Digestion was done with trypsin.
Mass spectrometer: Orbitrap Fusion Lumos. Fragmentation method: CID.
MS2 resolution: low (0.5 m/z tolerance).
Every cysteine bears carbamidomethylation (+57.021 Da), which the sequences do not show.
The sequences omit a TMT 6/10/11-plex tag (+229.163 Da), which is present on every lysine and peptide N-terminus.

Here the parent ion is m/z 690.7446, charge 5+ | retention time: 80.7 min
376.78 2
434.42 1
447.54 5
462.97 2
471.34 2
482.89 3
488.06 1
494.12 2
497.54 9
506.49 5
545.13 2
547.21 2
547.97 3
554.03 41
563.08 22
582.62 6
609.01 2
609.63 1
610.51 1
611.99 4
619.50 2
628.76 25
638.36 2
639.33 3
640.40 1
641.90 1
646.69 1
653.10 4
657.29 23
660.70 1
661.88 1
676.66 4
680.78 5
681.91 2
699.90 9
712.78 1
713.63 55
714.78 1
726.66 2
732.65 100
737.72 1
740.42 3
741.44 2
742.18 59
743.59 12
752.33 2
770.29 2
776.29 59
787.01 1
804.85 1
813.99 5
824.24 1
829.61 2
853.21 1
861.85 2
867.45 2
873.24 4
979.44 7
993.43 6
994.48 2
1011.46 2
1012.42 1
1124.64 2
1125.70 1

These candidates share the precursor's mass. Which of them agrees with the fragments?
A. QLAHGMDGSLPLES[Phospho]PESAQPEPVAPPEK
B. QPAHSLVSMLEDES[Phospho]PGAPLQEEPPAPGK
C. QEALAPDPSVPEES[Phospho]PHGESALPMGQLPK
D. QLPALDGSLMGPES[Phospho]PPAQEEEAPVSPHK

Answer: D (QLPALDGSLMGPES[Phospho]PPAQEEEAPVSPHK). b and y ion matches: 11 for A, 2 for B, 5 for C and 25 for D.

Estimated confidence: secure, 98%
Labelled peaks: 447.54 is y6++, 482.89 is y7++, 563.08 is b9++, 611.99 is y9++, 628.76 is b10++, 639.33 is b4, 640.40 is b4 isotope, 657.29 is b11++, 699.90 is y18-H3PO4+++, 713.63 is y17+++, 732.65 is y18+++, 740.42 is y11++, 743.59 is y19-H3PO4+++, 752.33 is b5, 776.29 is y19+++ or y12++, 873.24 is y14++, 1011.46 is b8, 1012.42 is b8 isotope